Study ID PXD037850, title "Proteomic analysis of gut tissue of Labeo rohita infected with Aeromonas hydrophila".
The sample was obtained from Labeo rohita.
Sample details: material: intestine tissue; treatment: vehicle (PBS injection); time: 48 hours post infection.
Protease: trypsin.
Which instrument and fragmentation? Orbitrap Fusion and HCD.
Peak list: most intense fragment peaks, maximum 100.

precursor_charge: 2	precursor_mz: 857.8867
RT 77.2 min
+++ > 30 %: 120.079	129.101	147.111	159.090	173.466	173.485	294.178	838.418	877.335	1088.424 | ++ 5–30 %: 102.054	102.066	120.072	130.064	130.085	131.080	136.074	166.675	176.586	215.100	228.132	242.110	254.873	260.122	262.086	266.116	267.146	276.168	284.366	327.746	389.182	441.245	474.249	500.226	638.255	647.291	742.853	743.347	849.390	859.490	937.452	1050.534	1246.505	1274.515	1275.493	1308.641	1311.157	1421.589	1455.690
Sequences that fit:
1. DDGNFRGDPNWFFK (90%)
PTMs: none | Mass error: +3.1 ppm | Bonds covered: 6 of 13 | Observed mass: 1713.759 Da | Order taken from the database: G3-D8, P9-N10
What each peak is:
* 120.079 = imm F
* 129.101 = y1-H2O
* 130.085 = y1-NH3
* 147.111 = y1
* 159.090 = imm W
* 276.168 = y2-H2O
* 294.178 = y2
* 441.245 = y3
* 742.853 = y12²⁺
* 838.418 = y6
* 877.335 = b8
* 1088.424 = b10
* 1246.505 = a11
* 1274.515 = b11
* 1421.589 = b12